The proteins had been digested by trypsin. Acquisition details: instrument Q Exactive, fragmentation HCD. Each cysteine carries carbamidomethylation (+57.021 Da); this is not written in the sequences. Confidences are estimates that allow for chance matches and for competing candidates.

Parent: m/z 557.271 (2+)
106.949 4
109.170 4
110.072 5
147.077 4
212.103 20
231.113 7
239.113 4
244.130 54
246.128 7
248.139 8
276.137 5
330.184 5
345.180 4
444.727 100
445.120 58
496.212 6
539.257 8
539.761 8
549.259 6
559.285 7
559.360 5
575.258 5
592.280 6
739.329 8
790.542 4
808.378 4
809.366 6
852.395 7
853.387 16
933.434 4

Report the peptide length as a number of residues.
Number of residues: 9.

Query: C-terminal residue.
Q = glutamine.

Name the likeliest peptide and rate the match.
1. QFVEQHTPQ - almost certain, 99%

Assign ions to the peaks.
110.072: immonium H, 147.077: y1, 244.130: y2, 248.139: a2, 276.137: b2, 345.180: y3, 592.280: y5-H2O, 739.329: y6, 852.395: b7-H2O, 853.387: b7-NH3

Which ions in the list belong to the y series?
y1, y2, y3 and y6.

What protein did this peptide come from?
Pulmonary surfactant-associated protein B (SFTPB, P07988), residues 337 to 345.